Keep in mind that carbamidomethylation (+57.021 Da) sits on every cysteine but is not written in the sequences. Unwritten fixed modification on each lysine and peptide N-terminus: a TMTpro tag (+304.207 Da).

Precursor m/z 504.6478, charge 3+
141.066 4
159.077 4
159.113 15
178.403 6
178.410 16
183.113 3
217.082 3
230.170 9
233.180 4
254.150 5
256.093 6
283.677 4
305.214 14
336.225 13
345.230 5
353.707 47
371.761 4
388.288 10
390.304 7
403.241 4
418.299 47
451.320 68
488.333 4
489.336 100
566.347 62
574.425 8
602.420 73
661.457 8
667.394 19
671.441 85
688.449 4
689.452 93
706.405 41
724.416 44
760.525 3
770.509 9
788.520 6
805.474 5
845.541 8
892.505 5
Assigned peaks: y1 +K = 451.320, y2 +D = 566.347, y2^2 = 283.677, y3 +T = 667.394, y4 +G = 724.416, b1 +L = 418.299, b2 +A = 489.336, b3 +L = 602.420, b4 +S = 689.452, b5 +V = 788.520, b6 +G = 845.541, y4-H2O = 706.405, y4-H2O^2 = 353.707, y5-H2O = 805.474, y5-H2O^2 = 403.241, y6-H2O = 892.505, b4-H2O = 671.441, b5-H2O = 770.509, a1 = 390.304, a3 = 574.425, a4 = 661.457, a5 = 760.525, int. GT-H2O = 141.066, int. GT = 159.077, int. TD = 217.082, whole tag = 305.214
ID: LALSVGTDK
Confidence: confident, 99%
Modifications: only the fixed ones
Formula: C55[13C]14H120N12[15N]4O20
Precursor error: -0.0 ppm
Explained intensity: 88%
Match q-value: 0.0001
Neutral mass: 1510.922 Da
Order taken from the database: none

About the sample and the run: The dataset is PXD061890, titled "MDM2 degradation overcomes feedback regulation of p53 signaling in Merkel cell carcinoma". This sample is of Homo sapiens origin. Digested with trypsin. Fragmentation was carried out by HCD, with Orbitrap Fusion Lumos as the instrument.